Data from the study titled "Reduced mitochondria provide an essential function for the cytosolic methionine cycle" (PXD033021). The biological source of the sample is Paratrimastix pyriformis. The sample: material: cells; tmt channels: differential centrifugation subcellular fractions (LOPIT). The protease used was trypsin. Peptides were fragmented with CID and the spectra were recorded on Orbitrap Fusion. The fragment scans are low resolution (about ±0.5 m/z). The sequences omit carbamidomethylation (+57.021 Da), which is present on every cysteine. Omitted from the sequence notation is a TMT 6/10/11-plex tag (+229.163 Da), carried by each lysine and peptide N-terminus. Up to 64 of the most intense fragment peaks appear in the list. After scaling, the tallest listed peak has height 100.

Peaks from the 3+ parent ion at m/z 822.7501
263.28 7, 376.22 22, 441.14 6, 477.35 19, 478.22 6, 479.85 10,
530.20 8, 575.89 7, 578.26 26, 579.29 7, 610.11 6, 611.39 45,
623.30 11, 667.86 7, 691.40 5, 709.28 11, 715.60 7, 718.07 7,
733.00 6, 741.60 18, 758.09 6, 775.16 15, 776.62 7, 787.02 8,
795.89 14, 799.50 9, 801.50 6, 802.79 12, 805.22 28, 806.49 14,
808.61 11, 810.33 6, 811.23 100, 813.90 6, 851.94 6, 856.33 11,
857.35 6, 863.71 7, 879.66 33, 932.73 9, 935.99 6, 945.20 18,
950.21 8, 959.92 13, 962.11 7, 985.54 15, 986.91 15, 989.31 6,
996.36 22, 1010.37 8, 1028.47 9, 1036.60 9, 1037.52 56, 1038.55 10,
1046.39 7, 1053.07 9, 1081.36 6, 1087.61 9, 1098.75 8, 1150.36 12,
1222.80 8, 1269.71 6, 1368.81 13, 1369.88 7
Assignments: 611.39 b10 2+ | 879.66 b14 2+ | 578.26 y3 | 376.22 y1 | 477.35 y2 | 945.20 b15 2+ or y14-H2O 2+ | 741.60 b12 2+ | 985.54 y6 | 1368.81 b11 | 1150.36 b9 | 856.33 y5 | 709.28 y4 | 623.30 y8 2+ | 1036.60 b8 | 1098.75 y7 | 579.29 y3 13C | 1369.88 b11 13C | 575.89 b9 2+ | 478.22 y2 13C | 857.35 y5 13C | 935.99 b15-H2O 2+ | 691.40 y4-H2O
Candidate peptides: {"DGTGTIDFNAFLEM(+15.99)MTTK": "98%"}
Elemental formula: C102[13C]8H174N22[15N]2O35S2
Theoretical neutral mass: 2465.2224 Da
Bonds covered: 10 of 17
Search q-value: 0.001
Protein match: Cell division control protein 31 (PAPYR_242, A0ABQ8UY08)
Location: 271-288
Species: Paratrimastix pyriformis
Residues the ladder does not order: D1-F8